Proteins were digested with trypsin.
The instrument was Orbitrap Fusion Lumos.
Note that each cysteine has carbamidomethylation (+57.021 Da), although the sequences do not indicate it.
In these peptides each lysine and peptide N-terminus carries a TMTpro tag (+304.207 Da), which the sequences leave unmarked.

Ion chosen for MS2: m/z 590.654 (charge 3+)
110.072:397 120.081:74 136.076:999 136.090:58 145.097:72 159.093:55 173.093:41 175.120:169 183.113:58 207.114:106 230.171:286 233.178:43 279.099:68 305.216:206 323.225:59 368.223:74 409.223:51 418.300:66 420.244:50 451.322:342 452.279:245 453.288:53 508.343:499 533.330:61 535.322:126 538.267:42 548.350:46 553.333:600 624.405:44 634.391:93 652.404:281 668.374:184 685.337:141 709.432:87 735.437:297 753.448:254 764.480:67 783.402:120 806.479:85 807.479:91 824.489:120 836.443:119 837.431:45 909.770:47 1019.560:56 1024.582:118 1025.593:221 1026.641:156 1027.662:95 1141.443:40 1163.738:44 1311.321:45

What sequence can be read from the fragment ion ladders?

Neutral mass 1768.940 Da (precursor m/z 590.654, 3+).

The y series goes from the C-terminus, and its starting value is water plus a proton (19.018):
y1 451.322: +432.304 = K(+304.21)
y2 508.343: +57.021 = G
y3 668.374: +160.031 = C(+57.02)
y4 783.402: +115.028 = D
Last y ion to MH+: 986.55 = a gap, left open

b ions in order from the N-terminus, measured from a proton (1.007):
b1 452.279: +451.272 = F with the terminal +304.21
b2 553.333: +101.054 = T
b3 652.404: +99.071 = V
b4 753.448: +101.044 = T
b5 824.489: +71.041 = A

The complement of y 783.402 lies 163.06 from b 824.489: Y

It matches FTVTAYDCGK, which is 1768.932 Da by calculation.

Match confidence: almost certain
Labelled peaks: 120.081: imm F, 136.076: imm Y, 145.097: int. TA-CO, 173.093: int. TA, 279.099: int. YD, 305.216: cleaved tag, 451.322: y1, 452.279: b1, 508.343: y2, 535.322: b2-H2O, 553.333: b2, 624.405: a3, 634.391: b3-H2O, 652.404: b3, 668.374: y3, 735.437: b4-H2O, 753.448: b4, 783.402: y4, 806.479: b5-H2O, 824.489: b5